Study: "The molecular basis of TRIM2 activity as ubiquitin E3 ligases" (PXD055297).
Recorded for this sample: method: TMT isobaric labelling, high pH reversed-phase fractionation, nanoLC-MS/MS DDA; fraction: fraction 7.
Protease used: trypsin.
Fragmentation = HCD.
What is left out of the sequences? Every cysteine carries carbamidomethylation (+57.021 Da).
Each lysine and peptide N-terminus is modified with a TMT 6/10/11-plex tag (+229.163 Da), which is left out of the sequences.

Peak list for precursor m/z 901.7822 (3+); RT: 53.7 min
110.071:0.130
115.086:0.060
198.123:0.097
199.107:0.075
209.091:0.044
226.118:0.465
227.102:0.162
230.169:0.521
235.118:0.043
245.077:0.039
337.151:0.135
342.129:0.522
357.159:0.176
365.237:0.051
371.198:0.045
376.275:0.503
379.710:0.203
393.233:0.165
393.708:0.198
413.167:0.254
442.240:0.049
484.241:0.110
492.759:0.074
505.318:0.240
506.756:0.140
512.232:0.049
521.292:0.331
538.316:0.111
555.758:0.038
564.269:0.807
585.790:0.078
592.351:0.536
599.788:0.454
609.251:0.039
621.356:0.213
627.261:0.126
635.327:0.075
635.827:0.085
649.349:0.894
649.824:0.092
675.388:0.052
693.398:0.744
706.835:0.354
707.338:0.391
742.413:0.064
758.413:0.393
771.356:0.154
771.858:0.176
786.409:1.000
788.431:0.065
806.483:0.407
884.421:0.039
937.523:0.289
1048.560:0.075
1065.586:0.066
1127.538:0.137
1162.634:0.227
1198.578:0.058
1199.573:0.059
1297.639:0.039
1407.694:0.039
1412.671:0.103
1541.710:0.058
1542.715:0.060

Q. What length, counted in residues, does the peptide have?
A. It has 19 residues.

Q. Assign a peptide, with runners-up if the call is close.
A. YQQHPEDAVDEPQMLTSEK, 0.99

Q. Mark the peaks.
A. imm H at 110.071 | internal PQ-CO at 198.123 | internal PE-CO at 199.107 | internal PE-H2O at 209.091 | internal PQ at 226.118 | internal PE at 227.102 | whole tag at 230.169 | internal HP at 235.118 | internal ED at 245.077 | internal PED at 342.129 | internal PQM at 357.159 | a1 at 365.237 | y1 at 376.275 | b1 at 393.233 | b4^2 at 393.708 | internal PEDA at 413.167 | b5^2 at 442.240 | y2 at 505.318 | b6^2 at 506.756 | internal PEDAV at 512.232 | b2 at 521.292 | b7-NH3^2 at 555.758 | b7^2 at 564.269 | y3 at 592.351 | b8^2 at 599.788 | a3 at 621.356 | internal PEDAVD at 627.261 | b3 at 649.349 | y4-H2O at 675.388 | y4 at 693.398 | b10^2 at 706.835 | b10^2 M+1 at 707.338 | a4 at 758.413 | b11^2 at 771.356 | b11^2 M+1 at 771.858 | b4 at 786.409 | y5 at 806.483 | y6 at 937.523 | y7-NH3 at 1048.560 | y7 at 1065.586 | b7 at 1127.538 | y8 at 1162.634 | b8 at 1198.578 | b8 M+1 at 1199.573 | b9 at 1297.639 | b10 at 1412.671 | b11 at 1541.710 | b11 M+1 at 1542.715

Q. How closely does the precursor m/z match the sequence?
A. Referenced to the computed m/z of 901.7827, the error is -0.6 ppm.

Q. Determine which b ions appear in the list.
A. b1, b2, b3, b4, b5, b6, b7, b8, b9, b10 and b11.